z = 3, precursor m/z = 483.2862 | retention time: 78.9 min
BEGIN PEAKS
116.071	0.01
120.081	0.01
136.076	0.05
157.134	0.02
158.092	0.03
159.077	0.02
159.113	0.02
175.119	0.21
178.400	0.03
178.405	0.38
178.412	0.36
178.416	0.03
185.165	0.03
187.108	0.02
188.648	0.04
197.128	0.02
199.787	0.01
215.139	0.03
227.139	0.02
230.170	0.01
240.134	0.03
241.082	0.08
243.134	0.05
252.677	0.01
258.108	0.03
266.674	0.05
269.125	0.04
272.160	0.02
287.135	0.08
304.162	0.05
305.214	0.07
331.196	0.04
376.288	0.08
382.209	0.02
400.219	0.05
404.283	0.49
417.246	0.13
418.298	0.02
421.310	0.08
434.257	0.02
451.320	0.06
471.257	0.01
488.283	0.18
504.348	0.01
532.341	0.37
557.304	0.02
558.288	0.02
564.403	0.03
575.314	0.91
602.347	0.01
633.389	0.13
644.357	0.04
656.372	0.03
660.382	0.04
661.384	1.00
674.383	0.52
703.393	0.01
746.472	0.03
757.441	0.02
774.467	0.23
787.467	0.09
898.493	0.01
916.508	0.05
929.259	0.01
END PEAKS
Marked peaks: y1-NH3 (158.092), int(SA) (159.077), int(VS-CO) (159.113), y1 (175.119), int(VS) (187.108), int(EL-CO) (215.139), int(EL) (243.134), int(QE) (258.108), int(SAL) (272.160), y2-NH3 (287.135), y2 (304.162), whole tag (305.214), a1 (376.288), y3-NH3 (400.219), b1 (404.283), y3 (417.246), y4-NH3 (471.257), y4 (488.283), a2 (504.348), b2 (532.341), y5-H2O (557.304), y5-NH3 (558.288), y5 (575.314), a3 (633.389), b3-NH3 (644.357), y6-H2O (656.372), b3 (661.384), y6 (674.383), a4 (746.472), b4-NH3 (757.441), b4 (774.467), y7 (787.467), y8-H2O (898.493), y8 (916.508)
Candidate peptides:
1. [TMTpro]-VQELVSALER [99%]
Mods: a TMTpro tag on the N-terminus
Elemental formula: C57[13C]7H111N15[15N]2O20
Calculated mass: 1446.8367 Da
Precursor error: +0.1 ppm
Backbone bonds with an ion: 9 of 9
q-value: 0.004
Protein's organism: Homo sapiens
Neutral mass: 1446.837 Da

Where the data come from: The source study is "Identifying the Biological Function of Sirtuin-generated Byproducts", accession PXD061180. The analysed material came from Homo sapiens. The sample: strain: HCT116; material: cell lysate; extract: soluble fraction after 48-58 °C heat gradient; multiplexed treatments: water control, O-acetyl-ADP-ribose, ADP-ribose, nicotinamide, NAD, AMP (1 mM each). Enzyme: trypsin. Instrument used: Orbitrap Fusion Lumos. Fragmentation used: HCD.